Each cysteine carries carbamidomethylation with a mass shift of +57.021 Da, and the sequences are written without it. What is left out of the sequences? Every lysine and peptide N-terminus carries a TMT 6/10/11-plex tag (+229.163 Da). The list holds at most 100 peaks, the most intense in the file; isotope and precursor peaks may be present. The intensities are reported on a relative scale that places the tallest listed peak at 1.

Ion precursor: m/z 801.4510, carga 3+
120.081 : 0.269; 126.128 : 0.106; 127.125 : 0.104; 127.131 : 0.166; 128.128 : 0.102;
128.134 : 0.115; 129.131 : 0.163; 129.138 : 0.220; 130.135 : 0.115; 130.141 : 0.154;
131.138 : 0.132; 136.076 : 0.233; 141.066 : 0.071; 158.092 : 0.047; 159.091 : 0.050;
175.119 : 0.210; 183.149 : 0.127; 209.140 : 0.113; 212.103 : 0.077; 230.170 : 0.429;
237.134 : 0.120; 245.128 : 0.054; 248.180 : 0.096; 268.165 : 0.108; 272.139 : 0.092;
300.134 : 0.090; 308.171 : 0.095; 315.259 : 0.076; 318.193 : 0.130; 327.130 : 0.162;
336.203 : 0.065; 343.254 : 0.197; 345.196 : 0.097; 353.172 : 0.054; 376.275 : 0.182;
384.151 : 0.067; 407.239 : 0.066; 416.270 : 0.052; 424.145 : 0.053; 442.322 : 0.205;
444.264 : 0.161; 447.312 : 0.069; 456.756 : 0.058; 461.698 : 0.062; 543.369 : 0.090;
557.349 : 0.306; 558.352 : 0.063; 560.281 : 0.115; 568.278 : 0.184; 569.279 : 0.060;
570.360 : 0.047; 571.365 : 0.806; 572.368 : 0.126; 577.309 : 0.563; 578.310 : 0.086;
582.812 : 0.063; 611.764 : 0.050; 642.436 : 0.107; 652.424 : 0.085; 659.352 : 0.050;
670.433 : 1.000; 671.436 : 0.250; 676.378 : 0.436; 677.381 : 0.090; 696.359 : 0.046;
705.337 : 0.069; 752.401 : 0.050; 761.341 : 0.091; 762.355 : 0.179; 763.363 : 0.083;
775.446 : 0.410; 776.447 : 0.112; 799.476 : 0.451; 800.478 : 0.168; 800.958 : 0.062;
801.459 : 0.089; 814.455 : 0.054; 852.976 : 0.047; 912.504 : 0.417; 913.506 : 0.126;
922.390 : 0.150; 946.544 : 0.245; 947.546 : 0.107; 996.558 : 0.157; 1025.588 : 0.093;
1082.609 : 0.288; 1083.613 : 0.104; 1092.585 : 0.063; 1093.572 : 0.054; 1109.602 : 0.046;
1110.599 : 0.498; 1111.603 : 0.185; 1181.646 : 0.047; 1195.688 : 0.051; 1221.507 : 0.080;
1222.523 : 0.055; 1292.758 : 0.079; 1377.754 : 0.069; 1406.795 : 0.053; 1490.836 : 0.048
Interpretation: LVEVPNDGGPLGIHVVPFSAR, 99%
Chemical formula: C107[13C]4H177N28[15N]O30 | Theoretical neutral mass: 2401.3321 Da | Matched intensity: 70% | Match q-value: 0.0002 | Order taken from the database: P5-D7, P17-A20
Fragment assignments:
- 120.081: immonium F
- 126.128: reporter ion
- 127.125: reporter ion
- 127.131: reporter ion
- 128.128: reporter ion
- 128.134: reporter ion
- 129.131: reporter ion
- 129.138: reporter ion
- 130.135: reporter ion
- 130.141: reporter ion
- 131.138: reporter ion
- 158.092: y1-NH3
- 175.119: y1
- 209.140: int HV-CO
- 212.103: int PN
- 230.170: tag ion
- 237.134: int HV
- 245.128: int PF
- 268.165: int GPL
- 308.171: int GIH
- 315.259: a1
- 327.130: int PND
- 336.203: int HVV
- 343.254: b1
- 384.151: int PNDG
- 407.239: int GIHV
- 442.322: b2
- 456.756: y8²⁺
- 543.369: a3
- 560.281: y5-NH3
- 571.365: b3
- 572.368: b3 13C
- 577.309: y5
- 578.310: y5 13C
- 642.436: a4
- 652.424: b4-H2O
- 659.352: y6-NH3
- 670.433: b4
- 671.436: b4 13C
- 676.378: y6
- 677.381: y6 13C
- 752.401: y15-H2O²⁺
- 775.446: y7
- 776.447: y7 13C
- 814.455: b14²⁺
- 912.504: y8
- 913.506: y8 13C
- 996.558: b7
- 1025.588: y9
- 1082.609: y10
- 1083.613: y10 13C
- 1092.585: b9-H2O
- 1093.572: b9-NH3
- 1110.599: b9
- 1111.603: b9 13C
- 1195.688: y11
- 1292.758: y12
- 1377.754: b12
- 1406.795: y14
- 1490.836: b13

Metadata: The sample comes from Homo sapiens. Recorded for this sample: material: lung tissue; clinical group: never-smoker lung adenocarcinoma without EGFR or ALK alteration; extract: tryptic peptides, high-pH reversed-phase fraction, global proteome; fraction: 10. The protease here was trypsin. Instrument: Q Exactive; fragmentation: HCD.